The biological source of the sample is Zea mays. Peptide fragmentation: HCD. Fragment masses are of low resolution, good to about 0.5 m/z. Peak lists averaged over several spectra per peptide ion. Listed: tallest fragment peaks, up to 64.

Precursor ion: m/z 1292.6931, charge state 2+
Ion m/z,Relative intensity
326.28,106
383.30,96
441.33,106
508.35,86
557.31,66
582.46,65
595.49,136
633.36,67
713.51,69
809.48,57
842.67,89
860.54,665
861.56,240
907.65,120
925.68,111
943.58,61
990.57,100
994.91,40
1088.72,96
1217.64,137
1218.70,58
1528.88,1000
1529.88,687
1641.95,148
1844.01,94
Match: LVLSSLQTTLPDVEVEPMVEVSAK 90%
Modifications: none
Elemental formula: C114H194N26O39S
Theoretical neutral mass: 2583.3717 Da
Matched intensity: 82%
Stretches of unproven order: L1-L3, S4-Q7, P11-V13, V15-E16, P17-K24
Annotation:
  326.28 b3
  595.49 b6-H2O
  713.51 a7
  842.67 b8
  860.54 y8
  861.56 y8 M+1
  925.68 b9-H2O
  943.58 b9
  1088.72 y10
  1217.64 y11
  1218.70 y11 M+1
  1528.88 y14
  1529.88 y14 M+1
  1641.95 y15
  1844.01 y17